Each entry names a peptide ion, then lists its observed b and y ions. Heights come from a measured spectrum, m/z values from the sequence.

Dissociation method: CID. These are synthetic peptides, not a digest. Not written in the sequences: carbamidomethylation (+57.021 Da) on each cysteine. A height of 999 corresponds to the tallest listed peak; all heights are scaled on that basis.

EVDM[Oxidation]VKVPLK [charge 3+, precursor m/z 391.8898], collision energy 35
m/z: 817.412 y: 1 ion: b7
m/z: 718.344 y: 1 ion: b6
m/z: 683.481 y: 3 ion: y6
m/z: 590.249 y: 1 ion: b5
m/z: 584.413 y: 1 ion: y5
m/z: 522.810 y: 7 ion: y9^2+
m/z: 514.278 y: 1 ion: b9^2+
m/z: 491.181 y: 1 ion: b4
m/z: 473.276 y: 999 ion: y8^2+
m/z: 456.318 y: 88 ion: y4
m/z: 415.762 y: 207 ion: y7^2+
m/z: 409.210 y: 1 ion: b7^2+
m/z: 357.250 y: 517 ion: y3
m/z: 344.145 y: 3 ion: b3
m/z: 342.244 y: 390 ion: y6^2+
m/z: 292.710 y: 145 ion: y5^2+
m/z: 260.197 y: 6 ion: y2
m/z: 229.118 y: 40 ion: b2
m/z: 228.663 y: 40 ion: y4^2+
m/z: 179.128 y: 69 ion: y3^2+
m/z: 147.113 y: 10 ion: y1

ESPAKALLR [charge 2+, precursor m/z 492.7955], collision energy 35
m/z: 855.541 y: 16 ion: y8
m/z: 810.472 y: 22 ion: b8
m/z: 768.509 y: 110 ion: y7
m/z: 697.388 y: 17 ion: b7
m/z: 671.456 y: 40 ion: y6
m/z: 600.419 y: 108 ion: y5
m/z: 584.304 y: 19 ion: b6
m/z: 513.267 y: 14 ion: b5
m/z: 472.324 y: 240 ion: y4
m/z: 428.274 y: 404 ion: y8^2+
m/z: 401.287 y: 117 ion: y3
m/z: 385.172 y: 999 ion: b4
m/z: 384.758 y: 999 ion: y7^2+
m/z: 349.198 y: 9 ion: b7^2+
m/z: 336.232 y: 19 ion: y6^2+
m/z: 314.135 y: 13 ion: b3
m/z: 300.713 y: 23 ion: y5^2+
m/z: 288.203 y: 43 ion: y2
m/z: 257.137 y: 10 ion: b5^2+
m/z: 217.082 y: 20 ion: b2
m/z: 175.119 y: 41 ion: y1

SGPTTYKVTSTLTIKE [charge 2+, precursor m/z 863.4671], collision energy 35
m/z: 1578.874 y: 7 ion: b15
m/z: 1484.821 y: 20 ion: y13
m/z: 1450.779 y: 999 ion: b14
m/z: 1383.773 y: 142 ion: y12
m/z: 1337.695 y: 599 ion: b13
m/z: 1282.725 y: 489 ion: y11
m/z: 1236.647 y: 485 ion: b12
m/z: 1123.563 y: 262 ion: b11
m/z: 1119.662 y: 584 ion: y10
m/z: 1022.515 y: 223 ion: b10
m/z: 991.567 y: 618 ion: y9
m/z: 935.483 y: 448 ion: b9
m/z: 892.499 y: 403 ion: y8
m/z: 834.436 y: 630 ion: b8
m/z: 791.451 y: 879 ion: y7
m/z: 791.440 y: 879 ion: y14^2+
m/z: 789.940 y: 319 ion: b15^2+
m/z: 742.914 y: 13 ion: y13^2+
m/z: 735.367 y: 209 ion: b7
m/z: 725.893 y: 108 ion: b14^2+
m/z: 704.419 y: 167 ion: y6
m/z: 692.390 y: 77 ion: y12^2+
m/z: 669.351 y: 280 ion: b13^2+
m/z: 641.866 y: 4 ion: y11^2+
m/z: 607.272 y: 159 ion: b6
m/z: 603.371 y: 146 ion: y5
m/z: 562.285 y: 30 ion: b11^2+
m/z: 560.335 y: 23 ion: y10^2+
m/z: 496.287 y: 11 ion: y9^2+
m/z: 490.287 y: 224 ion: y4
m/z: 468.245 y: 65 ion: b9^2+
m/z: 444.209 y: 60 ion: b5
m/z: 389.239 y: 137 ion: y3
m/z: 343.161 y: 56 ion: b4
m/z: 276.155 y: 337 ion: y2

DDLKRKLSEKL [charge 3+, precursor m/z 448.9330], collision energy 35
m/z: 1085.595 y: 6 ion: b9
m/z: 956.552 y: 1 ion: b8
m/z: 873.552 y: 3 ion: y7
m/z: 869.520 y: 5 ion: b7
m/z: 756.436 y: 3 ion: b6
m/z: 717.451 y: 13 ion: y6
m/z: 628.341 y: 12 ion: b5
m/z: 615.382 y: 119 ion: y10^2+
m/z: 607.349 y: 999 ion: b10^2+
m/z: 589.356 y: 50 ion: y5
m/z: 557.869 y: 398 ion: y9^2+
m/z: 543.301 y: 218 ion: b9^2+
m/z: 501.327 y: 154 ion: y8^2+
m/z: 478.780 y: 18 ion: b8^2+
m/z: 476.271 y: 57 ion: y4
m/z: 472.240 y: 7 ion: b4
m/z: 437.279 y: 578 ion: y7^2+
m/z: 435.264 y: 93 ion: b7^2+
m/z: 389.239 y: 19 ion: y3
m/z: 378.722 y: 77 ion: b6^2+
m/z: 359.229 y: 35 ion: y6^2+
m/z: 344.145 y: 14 ion: b3
m/z: 314.674 y: 8 ion: b5^2+
m/z: 295.181 y: 17 ion: y5^2+
m/z: 260.197 y: 97 ion: y2
m/z: 231.061 y: 77 ion: b2
m/z: 195.123 y: 6 ion: y3^2+
m/z: 132.102 y: 40 ion: y1

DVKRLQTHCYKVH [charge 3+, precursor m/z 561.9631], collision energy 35
m/z: 1301.642 y: 5 ion: b10
m/z: 1185.583 y: 1 ion: y9
m/z: 1138.579 y: 2 ion: b9
m/z: 978.548 y: 43 ion: b8
m/z: 944.441 y: 36 ion: y7
m/z: 843.393 y: 68 ion: y6
m/z: 841.489 y: 33 ion: b7
m/z: 764.906 y: 999 ion: b12^2+
m/z: 740.441 y: 98 ion: b6
m/z: 735.393 y: 501 ion: y11^2+
m/z: 715.372 y: 626 ion: b11^2+
m/z: 706.334 y: 387 ion: y5
m/z: 671.346 y: 146 ion: y10^2+
m/z: 651.325 y: 199 ion: b10^2+
m/z: 612.383 y: 40 ion: b5
m/z: 593.295 y: 32 ion: y9^2+
m/z: 569.793 y: 66 ion: b9^2+
m/z: 546.303 y: 398 ion: y4
m/z: 536.753 y: 55 ion: y8^2+
m/z: 499.299 y: 32 ion: b4
m/z: 489.778 y: 353 ion: b8^2+
m/z: 472.724 y: 114 ion: y7^2+
m/z: 422.200 y: 131 ion: y6^2+
m/z: 421.248 y: 28 ion: b7^2+
m/z: 383.240 y: 35 ion: y3
m/z: 370.724 y: 3 ion: b6^2+
m/z: 353.671 y: 40 ion: y5^2+
m/z: 343.198 y: 10 ion: b3
m/z: 255.145 y: 72 ion: y2
m/z: 250.153 y: 7 ion: b4^2+
m/z: 215.103 y: 24 ion: b2
m/z: 192.124 y: 2 ion: y3^2+
m/z: 172.102 y: 2 ion: b3^2+

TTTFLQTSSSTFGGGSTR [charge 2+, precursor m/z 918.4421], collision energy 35
m/z: 1661.765 y: 28 ion: b17
m/z: 1633.782 y: 18 ion: y16
m/z: 1560.718 y: 21 ion: b16
m/z: 1532.734 y: 49 ion: y15
m/z: 1473.686 y: 30 ion: b15
m/z: 1416.664 y: 38 ion: b14
m/z: 1385.666 y: 217 ion: y14
m/z: 1359.643 y: 72 ion: b13
m/z: 1302.621 y: 105 ion: b12
m/z: 1272.582 y: 657 ion: y13
m/z: 1155.553 y: 56 ion: b11
m/z: 1144.523 y: 999 ion: y12
m/z: 1054.505 y: 65 ion: b10
m/z: 1043.475 y: 831 ion: y11
m/z: 967.473 y: 80 ion: b9
m/z: 956.443 y: 657 ion: y10
m/z: 880.441 y: 121 ion: b8
m/z: 869.411 y: 581 ion: y9
m/z: 867.918 y: 38 ion: y17^2+
m/z: 817.394 y: 166 ion: y16^2+
m/z: 793.409 y: 157 ion: b7
m/z: 782.379 y: 419 ion: y8
m/z: 766.871 y: 91 ion: y15^2+
m/z: 693.336 y: 61 ion: y14^2+
m/z: 692.361 y: 140 ion: b6
m/z: 681.331 y: 474 ion: y7
m/z: 636.794 y: 19 ion: y13^2+
m/z: 564.303 y: 105 ion: b5
m/z: 534.263 y: 716 ion: y6
m/z: 522.241 y: 7 ion: y11^2+
m/z: 477.242 y: 204 ion: y5
m/z: 451.219 y: 39 ion: b4
m/z: 435.209 y: 7 ion: y9^2+
m/z: 420.220 y: 89 ion: y4
m/z: 363.199 y: 65 ion: y3
m/z: 304.150 y: 8 ion: b3
m/z: 276.167 y: 19 ion: y2

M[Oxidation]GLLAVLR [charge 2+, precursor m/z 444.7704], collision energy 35
m/z: 741.498 y: 48 ion: y7
m/z: 714.422 y: 38 ion: b7
m/z: 684.477 y: 85 ion: y6
m/z: 601.338 y: 65 ion: b6
m/z: 571.393 y: 999 ion: y5
m/z: 502.269 y: 84 ion: b5
m/z: 458.309 y: 486 ion: y4
m/z: 431.232 y: 180 ion: b4
m/z: 387.271 y: 183 ion: y3
m/z: 371.253 y: 1 ion: y7^2+
m/z: 342.742 y: 9 ion: y6^2+
m/z: 318.148 y: 542 ion: b3
m/z: 288.203 y: 123 ion: y2
m/z: 286.200 y: 8 ion: y5^2+
m/z: 229.658 y: 1 ion: y4^2+
m/z: 205.064 y: 182 ion: b2
m/z: 175.119 y: 34 ion: y1

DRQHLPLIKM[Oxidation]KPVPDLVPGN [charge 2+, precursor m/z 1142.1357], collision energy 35
m/z: 1997.136 y: 7 ion: b17
m/z: 1898.068 y: 3 ion: b16
m/z: 1884.078 y: 3 ion: y17
m/z: 1784.984 y: 22 ion: b15
m/z: 1747.019 y: 10 ion: y16
m/z: 1669.957 y: 4 ion: b14
m/z: 1633.935 y: 66 ion: y15
m/z: 1572.904 y: 67 ion: b13
m/z: 1536.882 y: 2 ion: y14
m/z: 1473.836 y: 3 ion: b12
m/z: 1423.798 y: 8 ion: y13
m/z: 1376.783 y: 60 ion: b11
m/z: 1310.714 y: 32 ion: y12
m/z: 1248.688 y: 19 ion: b10
m/z: 1182.619 y: 14 ion: y11
m/z: 1101.653 y: 999 ion: b9
m/z: 1084.622 y: 233 ion: y19^2+
m/z: 1076.109 y: 277 ion: b19^2+
m/z: 1047.598 y: 14 ion: b18^2+
m/z: 1035.583 y: 33 ion: y10
m/z: 1006.572 y: 7 ion: y18^2+
m/z: 999.072 y: 669 ion: b17^2+
m/z: 973.558 y: 127 ion: b8
m/z: 949.538 y: 45 ion: b16^2+
m/z: 907.488 y: 21 ion: y9
m/z: 892.996 y: 176 ion: b15^2+
m/z: 860.474 y: 85 ion: b7
m/z: 835.482 y: 20 ion: b14^2+
m/z: 817.471 y: 1 ion: y15^2+
m/z: 810.436 y: 2 ion: y8
m/z: 786.956 y: 14 ion: b13^2+
m/z: 747.390 y: 3 ion: b6
m/z: 737.422 y: 2 ion: b12^2+
m/z: 712.403 y: 3 ion: y13^2+
m/z: 711.367 y: 16 ion: y7
m/z: 688.895 y: 2 ion: b11^2+
m/z: 650.337 y: 165 ion: b5
m/z: 591.813 y: 1 ion: y11^2+
m/z: 537.253 y: 26 ion: b4
m/z: 499.287 y: 2 ion: y5
m/z: 400.194 y: 4 ion: b3
m/z: 386.203 y: 1 ion: y4

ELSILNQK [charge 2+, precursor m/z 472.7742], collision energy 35
m/z: 815.499 y: 2 ion: y7
m/z: 798.436 y: 9 ion: b7
m/z: 702.414 y: 282 ion: y6
m/z: 670.377 y: 4 ion: b6
m/z: 615.382 y: 106 ion: y5
m/z: 556.334 y: 30 ion: b5
m/z: 502.298 y: 999 ion: y4
m/z: 443.250 y: 13 ion: b4
m/z: 408.253 y: 40 ion: y7^2+
m/z: 389.214 y: 612 ion: y3
m/z: 351.711 y: 210 ion: y6^2+
m/z: 330.166 y: 13 ion: b3
m/z: 308.195 y: 8 ion: y5^2+
m/z: 275.171 y: 71 ion: y2
m/z: 243.134 y: 75 ion: b2
m/z: 147.113 y: 14 ion: y1

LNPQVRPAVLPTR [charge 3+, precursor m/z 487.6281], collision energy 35
m/z: 1088.657 y: 1 ion: b10
m/z: 975.573 y: 1 ion: b9
m/z: 876.505 y: 1 ion: b8
m/z: 805.468 y: 1 ion: b7
m/z: 753.462 y: 7 ion: y7
m/z: 708.415 y: 2 ion: b6
m/z: 674.396 y: 11 ion: y12^2+
m/z: 656.409 y: 1 ion: y6
m/z: 617.375 y: 999 ion: y11^2+
m/z: 593.359 y: 1 ion: b11^2+
m/z: 585.372 y: 2 ion: y5
m/z: 568.849 y: 7 ion: y10^2+
m/z: 552.314 y: 2 ion: b5
m/z: 544.832 y: 5 ion: b10^2+
m/z: 504.819 y: 19 ion: y9^2+
m/z: 488.290 y: 1 ion: b9^2+
m/z: 486.303 y: 1 ion: y4
m/z: 455.285 y: 21 ion: y8^2+
m/z: 453.246 y: 2 ion: b4
m/z: 438.756 y: 2 ion: b8^2+
m/z: 403.238 y: 1 ion: b7^2+
m/z: 377.235 y: 4 ion: y7^2+
m/z: 373.219 y: 9 ion: y3
m/z: 354.711 y: 9 ion: b6^2+
m/z: 328.708 y: 1 ion: y6^2+
m/z: 325.187 y: 1 ion: b3
m/z: 293.190 y: 1 ion: y5^2+
m/z: 276.167 y: 1 ion: y2
m/z: 243.655 y: 1 ion: y4^2+
m/z: 228.134 y: 87 ion: b2
m/z: 187.113 y: 1 ion: y3^2+
m/z: 175.119 y: 1 ion: y1
m/z: 138.587 y: 1 ion: y2^2+

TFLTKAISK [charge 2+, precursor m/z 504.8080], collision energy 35
m/z: 907.561 y: 10 ion: y8
m/z: 862.503 y: 60 ion: b8
m/z: 775.471 y: 114 ion: b7
m/z: 760.493 y: 999 ion: y7
m/z: 662.387 y: 28 ion: b6
m/z: 647.409 y: 519 ion: y6
m/z: 591.350 y: 12 ion: b5
m/z: 546.361 y: 129 ion: y5
m/z: 463.255 y: 47 ion: b4
m/z: 454.284 y: 204 ion: y8^2+
m/z: 431.755 y: 1 ion: b8^2+
m/z: 418.266 y: 101 ion: y4
m/z: 388.239 y: 1 ion: b7^2+
m/z: 380.750 y: 398 ion: y7^2+
m/z: 362.207 y: 77 ion: b3
m/z: 347.229 y: 26 ion: y3
m/z: 324.208 y: 3 ion: y6^2+
m/z: 296.179 y: 1 ion: b5^2+
m/z: 273.684 y: 4 ion: y5^2+
m/z: 249.123 y: 351 ion: b2
m/z: 234.145 y: 68 ion: y2
m/z: 147.113 y: 6 ion: y1

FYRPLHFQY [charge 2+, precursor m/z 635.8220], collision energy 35
m/z: 1123.568 y: 4 ion: y8
m/z: 1089.563 y: 20 ion: b8
m/z: 961.504 y: 340 ion: b7
m/z: 960.505 y: 47 ion: y7
m/z: 814.436 y: 465 ion: b6
m/z: 804.404 y: 204 ion: y6
m/z: 707.351 y: 14 ion: y5
m/z: 677.377 y: 156 ion: b5
m/z: 594.267 y: 107 ion: y4
m/z: 564.293 y: 44 ion: b4
m/z: 562.288 y: 40 ion: y8^2+
m/z: 545.285 y: 999 ion: b8^2+
m/z: 481.256 y: 191 ion: b7^2+
m/z: 467.240 y: 322 ion: b3
m/z: 457.208 y: 88 ion: y3
m/z: 407.722 y: 154 ion: b6^2+
m/z: 354.179 y: 25 ion: y5^2+
m/z: 339.192 y: 32 ion: b5^2+
m/z: 311.139 y: 24 ion: b2
m/z: 310.140 y: 82 ion: y2
m/z: 182.081 y: 18 ion: y1

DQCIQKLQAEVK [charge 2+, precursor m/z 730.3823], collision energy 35
m/z: 1344.730 y: 1 ion: y11
m/z: 1313.652 y: 153 ion: b11
m/z: 1216.672 y: 163 ion: y10
m/z: 1214.583 y: 274 ion: b10
m/z: 1085.541 y: 62 ion: b9
m/z: 1056.641 y: 213 ion: y9
m/z: 1014.504 y: 134 ion: b8
m/z: 943.557 y: 305 ion: y8
m/z: 886.445 y: 164 ion: b7
m/z: 815.499 y: 253 ion: y7
m/z: 773.361 y: 34 ion: b6
m/z: 687.404 y: 309 ion: y6
m/z: 672.869 y: 999 ion: y11^2+
m/z: 657.330 y: 20 ion: b11^2+
m/z: 645.266 y: 75 ion: b5
m/z: 608.840 y: 410 ion: y10^2+
m/z: 607.795 y: 50 ion: b10^2+
m/z: 574.320 y: 148 ion: y5
m/z: 543.274 y: 40 ion: b9^2+
m/z: 517.208 y: 68 ion: b4
m/z: 507.755 y: 5 ion: b8^2+
m/z: 472.282 y: 27 ion: y8^2+
m/z: 446.261 y: 116 ion: y4
m/z: 408.253 y: 13 ion: y7^2+
m/z: 404.123 y: 172 ion: b3
m/z: 387.184 y: 35 ion: b6^2+
m/z: 375.224 y: 35 ion: y3
m/z: 344.205 y: 3 ion: y6^2+
m/z: 246.181 y: 113 ion: y2
m/z: 244.093 y: 51 ion: b2

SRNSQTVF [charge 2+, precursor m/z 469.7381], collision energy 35
m/z: 851.437 y: 7 ion: y7
m/z: 773.390 y: 999 ion: b7
m/z: 695.336 y: 144 ion: y6
m/z: 674.322 y: 164 ion: b6
m/z: 581.293 y: 48 ion: y5
m/z: 573.274 y: 189 ion: b5
m/z: 494.261 y: 21 ion: y4
m/z: 445.215 y: 97 ion: b4
m/z: 426.222 y: 94 ion: y7^2+
m/z: 387.199 y: 728 ion: b7^2+
m/z: 366.202 y: 128 ion: y3
m/z: 358.183 y: 49 ion: b3
m/z: 337.664 y: 47 ion: b6^2+
m/z: 287.141 y: 32 ion: b5^2+
m/z: 265.155 y: 148 ion: y2
m/z: 244.140 y: 143 ion: b2
m/z: 223.111 y: 27 ion: b4^2+
m/z: 166.086 y: 396 ion: y1